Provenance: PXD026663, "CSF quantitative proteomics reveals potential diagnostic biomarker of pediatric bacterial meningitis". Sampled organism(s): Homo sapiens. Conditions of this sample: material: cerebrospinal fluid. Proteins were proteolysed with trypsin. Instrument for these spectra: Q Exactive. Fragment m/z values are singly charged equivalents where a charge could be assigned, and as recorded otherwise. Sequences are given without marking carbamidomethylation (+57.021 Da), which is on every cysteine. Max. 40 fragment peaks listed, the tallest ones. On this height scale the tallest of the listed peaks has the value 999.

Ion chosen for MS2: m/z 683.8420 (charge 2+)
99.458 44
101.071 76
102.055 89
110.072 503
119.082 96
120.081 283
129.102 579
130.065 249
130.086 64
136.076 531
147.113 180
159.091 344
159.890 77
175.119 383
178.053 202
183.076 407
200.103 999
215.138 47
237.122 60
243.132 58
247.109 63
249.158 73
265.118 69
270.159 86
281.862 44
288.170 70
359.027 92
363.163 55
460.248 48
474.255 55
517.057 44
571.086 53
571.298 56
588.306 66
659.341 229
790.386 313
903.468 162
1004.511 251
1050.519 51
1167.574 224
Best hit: AQYTLMAQAVDR - 99%
Chemical formula: C58H95N17O19S
Theoretical neutral mass: 1365.6711 Da
Precursor error: -1.2 ppm
Share of listed intensity explained: 53%
Bond coverage: 8 of 11
From protein: Cadherin-11 (CDH11, P55287)
Order taken from the database: A1-Q2, A9-D11
Peak annotations:
175.12,y1
460.25,y4
588.31,y5
659.34,y6
790.39,y7
903.47,y8
1004.51,y9
1167.57,y10
200.10,b2
363.16,b3
183.08,b2-NH3
215.14,TL internal
237.12,YT-CO internal
265.12,YT internal
101.07,Q immonium
136.08,Y immonium